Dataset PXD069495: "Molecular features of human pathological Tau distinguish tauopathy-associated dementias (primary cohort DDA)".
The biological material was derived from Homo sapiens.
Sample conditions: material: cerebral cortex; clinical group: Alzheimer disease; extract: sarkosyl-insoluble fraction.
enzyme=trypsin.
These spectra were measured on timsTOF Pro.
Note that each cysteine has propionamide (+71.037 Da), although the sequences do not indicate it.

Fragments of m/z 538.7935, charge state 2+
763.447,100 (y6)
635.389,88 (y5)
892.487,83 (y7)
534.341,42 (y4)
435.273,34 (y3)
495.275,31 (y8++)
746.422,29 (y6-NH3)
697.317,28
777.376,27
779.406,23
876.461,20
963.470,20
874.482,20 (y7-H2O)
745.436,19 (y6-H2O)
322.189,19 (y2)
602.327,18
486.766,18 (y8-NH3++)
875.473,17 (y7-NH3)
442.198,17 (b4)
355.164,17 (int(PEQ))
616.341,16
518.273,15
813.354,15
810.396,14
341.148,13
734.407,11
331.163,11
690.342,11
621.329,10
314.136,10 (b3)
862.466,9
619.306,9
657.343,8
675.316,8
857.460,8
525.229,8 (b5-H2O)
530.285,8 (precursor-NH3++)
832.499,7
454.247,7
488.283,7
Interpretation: SPEQTVIFR
Reliability: 99%
Could also be: -
PTMs: none; Formula: C48H77N13O15; Theoretical neutral mass: 1075.5662 Da; Explained intensity: 64%; Bond coverage: 7 of 8; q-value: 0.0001; Protein's organism: Homo sapiens; Measured neutral mass: 1075.572 Da; Peptide ends: one end was not made by the enzyme; Order not shown by the fragments: F8-R9